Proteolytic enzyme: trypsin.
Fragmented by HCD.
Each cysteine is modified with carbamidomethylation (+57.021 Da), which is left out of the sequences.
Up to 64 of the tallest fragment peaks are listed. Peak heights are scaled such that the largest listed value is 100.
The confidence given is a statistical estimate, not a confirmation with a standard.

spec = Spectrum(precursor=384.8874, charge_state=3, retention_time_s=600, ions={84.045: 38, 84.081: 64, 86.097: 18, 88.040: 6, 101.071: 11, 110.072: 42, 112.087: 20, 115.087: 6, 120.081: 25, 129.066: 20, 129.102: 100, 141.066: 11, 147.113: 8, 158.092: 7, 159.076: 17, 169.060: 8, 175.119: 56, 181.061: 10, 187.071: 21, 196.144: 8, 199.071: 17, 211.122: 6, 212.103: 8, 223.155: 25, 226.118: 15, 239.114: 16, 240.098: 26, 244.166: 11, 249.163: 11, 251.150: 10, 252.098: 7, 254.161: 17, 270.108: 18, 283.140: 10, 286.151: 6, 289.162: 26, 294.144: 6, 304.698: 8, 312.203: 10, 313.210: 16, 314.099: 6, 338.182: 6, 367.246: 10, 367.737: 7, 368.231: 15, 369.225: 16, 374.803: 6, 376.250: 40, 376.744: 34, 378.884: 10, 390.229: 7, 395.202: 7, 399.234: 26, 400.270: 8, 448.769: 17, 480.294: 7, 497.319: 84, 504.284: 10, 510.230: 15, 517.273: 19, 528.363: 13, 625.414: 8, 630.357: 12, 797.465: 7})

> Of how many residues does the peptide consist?
Number of residues: 10.

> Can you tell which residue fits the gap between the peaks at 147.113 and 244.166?
Gap: 97.053 | Match: proline (P) | Residue mass: 97.053

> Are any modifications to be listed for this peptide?
The answer is no.

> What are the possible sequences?
QQVGDKPRPK
Assignment confidence: high, 99%
Runners-up: nothing close

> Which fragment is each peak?
84.05 = immonium Q-17, 84.08 = immonium K-17, 88.04 = immonium D, 101.07 = a1, 112.09 = immonium R-17, 129.10 = y1-18, 147.11 = y1, 239.11 = b2-18, 240.10 = b2-17, 244.17 = y2, 249.16 = y4^2, 304.70 = y5-17^2, 313.21 = y5^2, 338.18 = b3-18, 378.88 = precursor-18^3, 390.23 = y7-18^2, 395.20 = b4-18, 399.23 = y7^2, 400.27 = y3, 448.77 = y8^2, 480.29 = y4-17, 497.32 = y4, 504.28 = y9-17^2, 510.23 = b5-18, 625.41 = y5, 797.47 = y7

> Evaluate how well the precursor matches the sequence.
The mass error is -0.6 ppm, as the calculated m/z is 384.8876.

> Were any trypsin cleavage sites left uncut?
Missed cleavages: none.